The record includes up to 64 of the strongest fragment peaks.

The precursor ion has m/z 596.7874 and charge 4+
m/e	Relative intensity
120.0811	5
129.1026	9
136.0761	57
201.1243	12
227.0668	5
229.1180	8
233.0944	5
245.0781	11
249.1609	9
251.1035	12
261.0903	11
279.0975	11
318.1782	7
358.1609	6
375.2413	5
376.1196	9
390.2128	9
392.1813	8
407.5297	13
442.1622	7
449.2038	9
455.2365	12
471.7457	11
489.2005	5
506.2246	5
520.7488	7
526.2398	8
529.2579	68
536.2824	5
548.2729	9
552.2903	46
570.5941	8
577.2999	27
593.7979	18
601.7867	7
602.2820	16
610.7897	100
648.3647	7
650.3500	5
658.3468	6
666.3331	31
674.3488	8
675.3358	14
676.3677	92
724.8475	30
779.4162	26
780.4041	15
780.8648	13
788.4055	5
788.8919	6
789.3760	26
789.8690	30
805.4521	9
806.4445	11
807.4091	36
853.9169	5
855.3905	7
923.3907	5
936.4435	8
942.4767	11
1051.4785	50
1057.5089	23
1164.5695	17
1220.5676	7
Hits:
1. KVFSDVMEDLYN(deam)YINPHNGK	99%
PTMs: deamidation on N12
Precursor error: +2.1 ppm
From protein: Ribonucleoside-diphosphate reductase large subunit (RRM1, P23921)
Taxon: Homo sapiens
Order taken from the database: K1-F3, S4-D5, N18-K20
Peak labels:
120.0811 → Imm-F
129.1026 → y1-H2O
136.0761 → Imm-Y
201.1243 → internal-DL-CO
227.0668 → internal-ED-H2O
229.1180 → internal-DL
233.0944 → internal-ME-CO
245.0781 → internal-ED
251.1035 → internal-YN(deam)-CO
261.0903 → internal-ME
279.0975 → internal-YN(deam)
318.1782 → y3
358.1609 → internal-EDL
375.2413 → b3
376.1196 → internal-MED
390.2128 → y7++
392.1813 → internal-DLY
407.5297 → y10+++
442.1622 → internal-YN(deam)Y
449.2038 → internal-VFSD
455.2365 → y4
471.7457 → y8++
489.2005 → internal-MEDL
506.2246 → internal-N(deam)YIN
520.7488 → y9-NH3++
526.2398 → b9++
529.2579 → y9++
552.2903 → y5
577.2999 → b5
602.2820 → y10-NH3++
610.7897 → y10++
666.3331 → y6
676.3677 → b6
724.8475 → y12++
779.4162 → y7
807.4091 → b7
936.4435 → b8
942.4767 → y8
1051.4785 → b9
1057.5089 → y9
1164.5695 → b10
1220.5676 → y10

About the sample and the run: This one is from Homo sapiens. Digestion of the proteins employed trypsin. Fragmentation was carried out by HCD.